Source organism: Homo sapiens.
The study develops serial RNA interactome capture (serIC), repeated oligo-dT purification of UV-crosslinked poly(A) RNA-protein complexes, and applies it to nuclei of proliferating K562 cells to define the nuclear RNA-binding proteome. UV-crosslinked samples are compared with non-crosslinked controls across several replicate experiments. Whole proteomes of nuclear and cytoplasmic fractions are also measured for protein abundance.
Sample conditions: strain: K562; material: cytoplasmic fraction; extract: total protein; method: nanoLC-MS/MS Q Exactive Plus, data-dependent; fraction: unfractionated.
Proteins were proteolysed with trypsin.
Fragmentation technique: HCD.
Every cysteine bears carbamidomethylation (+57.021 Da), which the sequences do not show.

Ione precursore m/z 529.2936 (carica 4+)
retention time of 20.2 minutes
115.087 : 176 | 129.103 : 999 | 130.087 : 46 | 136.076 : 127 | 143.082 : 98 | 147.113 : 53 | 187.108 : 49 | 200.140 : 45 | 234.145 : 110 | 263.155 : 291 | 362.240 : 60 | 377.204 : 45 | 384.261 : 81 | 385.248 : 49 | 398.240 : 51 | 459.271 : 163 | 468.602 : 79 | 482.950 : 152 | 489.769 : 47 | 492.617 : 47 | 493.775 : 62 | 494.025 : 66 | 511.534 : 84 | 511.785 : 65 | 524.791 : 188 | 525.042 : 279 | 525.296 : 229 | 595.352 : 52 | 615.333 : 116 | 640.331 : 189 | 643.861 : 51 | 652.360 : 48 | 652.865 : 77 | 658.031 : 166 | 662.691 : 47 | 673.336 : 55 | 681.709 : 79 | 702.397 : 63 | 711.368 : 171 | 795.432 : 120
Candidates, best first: {"AAKLKEKYEKDVADYKSK": 0.99}
Modified residues: none
Elemental formula: C95H156N24O30
Monoisotopic mass: 2113.1419 Da
Intensity explained: 87%
Source protein: High mobility group protein B3 (HMGB3, O15347)
Location: 146-163
Order taken from the database: K5-K7, Y8-K10
Explained peaks: 129.103 y1-H2O | 263.155 y4^2 | 525.042 precursor-NH3^4 | 525.296 precursor-NH3^4 M+1 | 640.331 y5 | 524.791 precursor-H2O^4 | 115.087 a2 | 711.368 y6 | 658.031 y16^3 | 136.076 imm(Y) | 795.432 b14^2 | 615.333 y15^3 | 234.145 y2 | 143.082 b2 | 511.534 y17^4 | 384.261 b4 | 468.602 b12^3 | 681.709 y17^3 | 652.865 b11^2 | 494.025 y16^4 M+1 | 511.785 y17^4 M+1 | 702.397 b12^2 | 493.775 y16^4 | 362.240 y3 | 673.336 y11^2 | 147.113 y1 | 595.352 b10^2 | 643.861 b11-H2O^2 | 385.248 b7^2 | 130.087 y1-NH3 | 200.140 AK internal